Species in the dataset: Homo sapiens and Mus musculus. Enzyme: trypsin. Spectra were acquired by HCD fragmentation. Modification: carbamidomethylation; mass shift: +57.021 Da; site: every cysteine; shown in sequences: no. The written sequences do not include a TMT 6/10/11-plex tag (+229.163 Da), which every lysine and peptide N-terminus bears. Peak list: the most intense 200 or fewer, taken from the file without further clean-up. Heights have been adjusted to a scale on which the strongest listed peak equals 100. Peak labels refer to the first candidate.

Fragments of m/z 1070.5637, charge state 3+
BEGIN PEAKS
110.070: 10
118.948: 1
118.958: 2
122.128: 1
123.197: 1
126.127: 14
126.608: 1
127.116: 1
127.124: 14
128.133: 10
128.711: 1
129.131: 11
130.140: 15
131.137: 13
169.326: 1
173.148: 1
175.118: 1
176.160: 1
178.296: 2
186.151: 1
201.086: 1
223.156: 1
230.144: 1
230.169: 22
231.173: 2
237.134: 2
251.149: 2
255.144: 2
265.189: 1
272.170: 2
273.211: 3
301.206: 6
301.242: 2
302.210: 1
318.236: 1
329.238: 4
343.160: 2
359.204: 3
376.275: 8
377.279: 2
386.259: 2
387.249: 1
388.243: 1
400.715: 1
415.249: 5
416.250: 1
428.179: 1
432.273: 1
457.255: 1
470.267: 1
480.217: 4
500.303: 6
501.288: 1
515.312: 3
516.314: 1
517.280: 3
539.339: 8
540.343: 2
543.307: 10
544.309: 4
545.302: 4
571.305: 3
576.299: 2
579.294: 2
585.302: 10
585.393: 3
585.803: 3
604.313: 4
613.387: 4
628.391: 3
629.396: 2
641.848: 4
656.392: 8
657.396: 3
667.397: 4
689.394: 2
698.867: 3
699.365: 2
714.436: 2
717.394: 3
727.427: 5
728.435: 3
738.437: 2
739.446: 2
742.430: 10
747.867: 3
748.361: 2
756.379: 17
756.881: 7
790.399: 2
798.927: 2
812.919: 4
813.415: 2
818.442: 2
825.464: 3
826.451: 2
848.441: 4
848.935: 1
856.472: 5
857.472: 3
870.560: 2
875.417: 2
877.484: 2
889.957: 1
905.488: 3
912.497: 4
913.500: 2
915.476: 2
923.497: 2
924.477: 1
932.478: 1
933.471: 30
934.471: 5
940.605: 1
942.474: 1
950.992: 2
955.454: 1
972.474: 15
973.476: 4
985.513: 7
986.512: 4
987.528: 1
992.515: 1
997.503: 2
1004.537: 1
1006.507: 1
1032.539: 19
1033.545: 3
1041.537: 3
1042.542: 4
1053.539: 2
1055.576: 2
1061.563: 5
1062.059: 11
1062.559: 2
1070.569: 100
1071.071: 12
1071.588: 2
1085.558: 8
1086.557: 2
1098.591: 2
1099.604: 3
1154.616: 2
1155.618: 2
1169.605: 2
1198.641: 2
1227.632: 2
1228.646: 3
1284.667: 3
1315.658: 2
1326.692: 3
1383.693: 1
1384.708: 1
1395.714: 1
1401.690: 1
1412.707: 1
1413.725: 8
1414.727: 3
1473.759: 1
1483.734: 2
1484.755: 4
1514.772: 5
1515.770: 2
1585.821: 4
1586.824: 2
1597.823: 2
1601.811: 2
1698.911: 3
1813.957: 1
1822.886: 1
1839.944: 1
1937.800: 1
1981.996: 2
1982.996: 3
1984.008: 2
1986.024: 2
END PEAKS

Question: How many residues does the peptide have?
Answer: Its length is 28 residues.

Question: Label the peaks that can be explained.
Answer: [(175.118, "y1+"), (272.170, "y2+"), (359.204, "y3+"), (545.302, "y5+"), (875.417, "y8+"), (972.474, "y9+"), (1085.558, "y10+"), (1198.641, "y11+"), (1326.692, "y12+"), (1413.725, "y13+"), (1514.772, "y14+"), (1585.821, "y15+"), (1698.911, "y16+"), (301.206, "b1+"), (388.243, "b2+"), (517.280, "b3+"), (604.313, "b4+"), (717.394, "b5+"), (818.442, "b6+"), (933.471, "b7+"), (1032.539, "b8+"), (1169.605, "b9+"), (585.302, "b9++"), (641.848, "b10++"), (698.867, "b11++"), (756.379, "b12++"), (812.919, "b13++"), (848.441, "b14++"), (942.474, "b16++"), (1006.507, "b17++"), (255.144, "y2-NH3+"), (955.454, "y9-NH3+"), (1395.714, "y13-H2O+"), (576.299, "b9-H2O++"), (747.867, "b12-NH3++"), (889.957, "b15-H2O++"), (997.503, "b17-H2O++"), (273.211, "a1+"), (223.156, "int HL-CO"), (237.134, "int VH"), (251.149, "int HL"), (343.160, "int LND"), (428.179, "int PSNE"), (480.217, "int HLND"), (110.070, "imm H"), (230.169, "whole tag"), (126.127, "reporter ion"), (127.124, "reporter ion"), (128.133, "reporter ion"), (129.131, "reporter ion"), (130.140, "reporter ion"), (131.137, "reporter ion"), (231.173, "whole tag isotope"), (302.210, "b1+ isotope"), (585.803, "b9++ isotope"), (699.365, "b11++ isotope"), (756.881, "b12++ isotope"), (813.415, "b13++ isotope"), (934.471, "b7+ isotope"), (973.476, "y9+ isotope"), (1033.545, "b8+ isotope"), (1086.557, "y10+ isotope"), (1414.727, "y13+ isotope"), (1515.770, "y14+ isotope"), (1586.824, "y15+ isotope")]

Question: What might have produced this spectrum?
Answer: ASESITDVHLNDLATSQILPSNESVSPR 0.90

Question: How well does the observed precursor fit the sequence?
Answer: The theoretical m/z is 1070.5544, which gives an error of +8.7 ppm.

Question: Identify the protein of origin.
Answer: Ubiquitin carboxyl-terminal hydrolase 33 (Usp33, Q8R5K2, Mus musculus), residues 376 to 403 (other genes whose proteins hold it: 1).

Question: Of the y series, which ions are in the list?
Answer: y1, y2, y3, y5, y8, y9, y10, y11, y12, y13, y14, y15 and y16.

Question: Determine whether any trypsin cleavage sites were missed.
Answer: None were missed.